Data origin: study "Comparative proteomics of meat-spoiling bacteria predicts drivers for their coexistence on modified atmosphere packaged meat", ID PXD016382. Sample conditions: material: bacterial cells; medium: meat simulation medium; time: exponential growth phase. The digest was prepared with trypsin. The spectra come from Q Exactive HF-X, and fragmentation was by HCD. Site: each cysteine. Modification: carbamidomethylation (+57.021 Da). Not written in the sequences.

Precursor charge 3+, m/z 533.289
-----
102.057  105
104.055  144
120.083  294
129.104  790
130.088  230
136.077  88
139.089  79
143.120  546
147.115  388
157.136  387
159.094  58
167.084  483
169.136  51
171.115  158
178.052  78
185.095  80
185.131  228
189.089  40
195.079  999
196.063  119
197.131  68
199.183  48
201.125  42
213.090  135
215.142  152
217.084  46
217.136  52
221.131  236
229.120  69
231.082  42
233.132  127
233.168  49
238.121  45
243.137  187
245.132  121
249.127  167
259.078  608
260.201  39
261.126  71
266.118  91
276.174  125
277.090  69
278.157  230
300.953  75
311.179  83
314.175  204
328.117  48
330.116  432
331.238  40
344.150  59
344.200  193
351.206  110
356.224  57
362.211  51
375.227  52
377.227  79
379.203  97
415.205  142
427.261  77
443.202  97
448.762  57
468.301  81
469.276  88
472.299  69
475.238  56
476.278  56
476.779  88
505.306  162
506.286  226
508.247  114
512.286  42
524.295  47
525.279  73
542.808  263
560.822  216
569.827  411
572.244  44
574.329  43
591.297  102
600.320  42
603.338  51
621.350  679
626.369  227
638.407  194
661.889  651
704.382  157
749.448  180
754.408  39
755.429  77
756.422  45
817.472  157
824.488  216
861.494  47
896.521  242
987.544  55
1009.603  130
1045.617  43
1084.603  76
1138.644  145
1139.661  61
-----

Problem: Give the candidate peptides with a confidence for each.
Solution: GLLDDPYWGIHALK
Confidence in the match: 0.90
Runners-up: nothing close

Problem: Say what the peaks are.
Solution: 147.115 y1+, 260.201 y2+, 331.238 y3+, 468.301 y4+, 638.407 y6+, 824.488 y7+, 1084.603 y9+, 542.808 y9++, 600.320 y10++, 171.115 b2+, 129.104 y1-H2O+, 130.088 y1-NH3+, 143.120 a2+, 136.077 Y immonium, 159.094 W immonium

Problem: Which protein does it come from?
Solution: NADH:flavin oxidoreductase/NADH oxidase (RAK27_05740, A0AAW9K340, Carnobacterium maltaromaticum), residues 313 to 326.

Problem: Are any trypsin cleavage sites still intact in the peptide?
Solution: The peptide contains none.

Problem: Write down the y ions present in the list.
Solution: y1, y2, y3, y4, y6, y7, y9 and y10.